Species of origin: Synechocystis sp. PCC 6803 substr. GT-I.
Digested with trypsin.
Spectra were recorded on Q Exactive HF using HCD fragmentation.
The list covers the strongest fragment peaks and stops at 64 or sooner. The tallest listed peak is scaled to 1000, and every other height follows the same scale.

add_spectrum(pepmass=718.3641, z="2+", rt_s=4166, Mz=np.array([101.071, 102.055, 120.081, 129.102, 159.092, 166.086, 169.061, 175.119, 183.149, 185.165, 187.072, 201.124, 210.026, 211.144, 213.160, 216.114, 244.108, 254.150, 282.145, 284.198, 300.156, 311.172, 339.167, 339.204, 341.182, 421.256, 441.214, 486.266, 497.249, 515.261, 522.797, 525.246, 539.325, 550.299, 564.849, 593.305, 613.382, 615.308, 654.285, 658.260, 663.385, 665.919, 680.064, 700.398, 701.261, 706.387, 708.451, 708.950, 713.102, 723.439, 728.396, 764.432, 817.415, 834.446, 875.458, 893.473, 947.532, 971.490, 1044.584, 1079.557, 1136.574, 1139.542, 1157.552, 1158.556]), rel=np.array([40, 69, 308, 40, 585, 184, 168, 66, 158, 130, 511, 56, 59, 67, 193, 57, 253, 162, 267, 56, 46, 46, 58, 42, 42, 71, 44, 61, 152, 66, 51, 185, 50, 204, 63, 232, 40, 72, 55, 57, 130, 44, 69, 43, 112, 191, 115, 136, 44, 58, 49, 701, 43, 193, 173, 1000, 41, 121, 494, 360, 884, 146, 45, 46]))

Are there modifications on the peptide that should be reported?
No.

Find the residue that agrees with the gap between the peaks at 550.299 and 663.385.
A residue mass of 113.084, that of leucine or isoleucine (L/I), matches the observed gap of 113.086.

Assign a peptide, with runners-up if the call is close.
  EGLGWETLRDLF [99%]

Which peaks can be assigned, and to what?
102.06: a1, 120.08: F immonium, 159.09: W immonium, 166.09: y1, 169.06: b2-18, 187.07: b2, 216.11: int GW-28, 244.11: int GW, 282.15: b3-18, 300.16: b3, 339.17: b4-18, 486.27: int TLRD, 525.25: b5-18, 550.30: y4, 654.29: b6-18, 663.39: y5, 764.43: y6, 875.46: y7-18, 893.47: y7, 1079.56: y8, 1136.57: y9, 1139.54: b10-18, 1157.55: b10, 1158.56: b10 M+1

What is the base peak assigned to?
The ion y7 gives the peak at m/z 893.473; it corresponds to the last 7 residues (ETLRDLF), charge 1+.

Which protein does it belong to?
Sll0216 protein (sll0216, P72724), residues 199 to 210.

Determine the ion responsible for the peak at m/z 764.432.
m/z 764.432 is identified as y6, representing the last 6 residues (TLRDLF), charge 1+.

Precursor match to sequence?
The m/z calculates to 718.3644, so the error is -0.5 ppm.